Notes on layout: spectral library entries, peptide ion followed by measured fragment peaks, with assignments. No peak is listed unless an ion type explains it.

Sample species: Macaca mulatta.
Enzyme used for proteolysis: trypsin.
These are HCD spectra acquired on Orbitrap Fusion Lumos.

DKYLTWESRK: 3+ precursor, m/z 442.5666
mz 129.102, intensity 96, label y(1)-H2O
mz 130.086, intensity 4, label y(1)-NH3
mz 136.076, intensity 27, label immonium Y
mz 147.113, intensity 7, label y(1)
mz 159.092, intensity 81, label immonium W
mz 195.627, intensity 6, label y(3)^2
mz 215.140, intensity 5, label int. LT
mz 226.119, intensity 24, label b(2)-H2O
mz 244.131, intensity 15, label b(2)
mz 249.161, intensity 33, label int. YL-CO
mz 251.143, intensity 7, label y(4)-H2O^2
mz 260.141, intensity 9, label int. TW-CO
mz 277.155, intensity 17, label int. YL
mz 288.135, intensity 7, label int. TW
mz 344.676, intensity 9, label y(5)-NH3^2
mz 353.189, intensity 13, label y(5)^2
mz 373.184, intensity 8, label int. ESR
mz 378.204, intensity 7, label int. YLT
mz 379.202, intensity 5, label a(3)
mz 389.183, intensity 11, label b(3)-H2O
mz 390.248, intensity 57, label y(3)
mz 394.707, intensity 4, label y(6)-H2O^2
mz 403.713, intensity 17, label y(6)^2
mz 407.194, intensity 17, label b(3)
mz 436.896, intensity 8, label prec-NH3^3
mz 460.255, intensity 9, label y(7)^2
mz 501.280, intensity 18, label y(4)-H2O
mz 502.272, intensity 9, label b(4)-H2O
mz 519.290, intensity 100, label y(4)
mz 532.782, intensity 5, label y(8)-H2O^2
mz 541.787, intensity 22, label y(8)^2
mz 603.316, intensity 13, label b(5)-H2O
mz 621.325, intensity 12, label b(5)
mz 687.357, intensity 4, label y(5)-H2O
mz 688.346, intensity 4, label y(5)-NH3
mz 705.370, intensity 64, label y(5)
mz 788.406, intensity 6, label y(6)-H2O
mz 789.392, intensity 6, label b(6)-H2O
mz 806.417, intensity 50, label y(6)
mz 919.497, intensity 8, label y(7)
Confidence: high

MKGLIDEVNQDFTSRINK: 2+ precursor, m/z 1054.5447
mz 214.118, intensity 12, label int. VN
mz 243.115, intensity 10, label b(2)-NH3
mz 260.143, intensity 26, label b(2)
mz 284.198, intensity 12, label int. GLI
mz 299.209, intensity 21, label int. KGL
mz 317.166, intensity 14, label b(3)
mz 402.255, intensity 17, label a(4)
mz 412.293, intensity 19, label int. KGLI
mz 430.247, intensity 26, label b(4)
mz 543.334, intensity 26, label b(5)
mz 658.359, intensity 26, label b(6)
mz 718.420, intensity 12, label y(6)
mz 787.402, intensity 13, label b(7)
mz 848.466, intensity 13, label y(7)-NH3
mz 865.488, intensity 60, label y(7)
mz 886.464, intensity 19, label b(8)
mz 924.973, intensity 33, label y(16)^2
mz 980.512, intensity 30, label y(8)
mz 981.494, intensity 35, label b(17)^2
mz 989.020, intensity 15, label y(17)^2
mz 1045.526, intensity 18, label prec-H2O^2
mz 1046.032, intensity 45, label prec-NH3^2
mz 1108.575, intensity 30, label y(9)
mz 1222.618, intensity 73, label y(10)
mz 1321.689, intensity 44, label y(11)
mz 1450.731, intensity 68, label y(12)
mz 1565.754, intensity 100, label y(13)
mz 1678.842, intensity 51, label y(14)
mz 1848.942, intensity 33, label y(16)
Confidence: high